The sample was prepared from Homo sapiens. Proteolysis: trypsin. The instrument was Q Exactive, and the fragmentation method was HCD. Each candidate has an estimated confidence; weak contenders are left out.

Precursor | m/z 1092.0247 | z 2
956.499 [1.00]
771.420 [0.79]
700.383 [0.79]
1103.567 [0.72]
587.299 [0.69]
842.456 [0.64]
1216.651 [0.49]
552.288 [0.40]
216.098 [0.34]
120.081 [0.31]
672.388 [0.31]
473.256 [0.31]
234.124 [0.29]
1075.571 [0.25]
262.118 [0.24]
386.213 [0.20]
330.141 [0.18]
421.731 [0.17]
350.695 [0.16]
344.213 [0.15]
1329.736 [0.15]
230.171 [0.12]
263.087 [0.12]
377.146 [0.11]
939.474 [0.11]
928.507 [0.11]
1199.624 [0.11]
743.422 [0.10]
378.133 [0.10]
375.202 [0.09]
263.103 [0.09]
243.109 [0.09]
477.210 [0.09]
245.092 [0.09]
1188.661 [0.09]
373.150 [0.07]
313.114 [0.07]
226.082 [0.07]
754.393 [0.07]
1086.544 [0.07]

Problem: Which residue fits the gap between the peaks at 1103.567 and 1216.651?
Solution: Measured gap 113.084 versus residue mass 113.084: a match to leucine or isoleucine (L/I).

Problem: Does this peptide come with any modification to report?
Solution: Yes. To be listed: a TMT 6/10/11-plex tag on the N-terminus.

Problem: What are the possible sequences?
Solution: (+229.16)-NENLAANFLLSQNFDDE, probability 99%

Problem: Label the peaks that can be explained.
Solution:
b7: 956.499
b5: 771.420
b4: 700.383
b8: 1103.567
b3: 587.299
b6: 842.456
b9: 1216.651
internal SQ: 216.098
Imm-F: 120.081
a4: 672.388
b2: 473.256
internal NF-CO: 234.124
a8: 1075.571
internal NF: 262.118
internal SQN: 330.141
b1: 344.213
b10: 1329.736
tag ion: 230.171
y2: 263.087
internal NFD: 377.146
b7-NH3: 939.474
a7: 928.507
b9-NH3: 1199.624
a5: 743.422
internal NFL: 375.202
internal FD: 263.103
internal QN: 243.109
internal SQNF: 477.210
a9: 1188.661
b5-NH3: 754.393
b8-NH3: 1086.544

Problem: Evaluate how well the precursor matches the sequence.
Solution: m/z (calc) = 1092.0263; error = -1.5 ppm.

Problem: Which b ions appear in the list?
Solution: b1, b2, b3, b4, b5, b6, b7, b8, b9 and b10.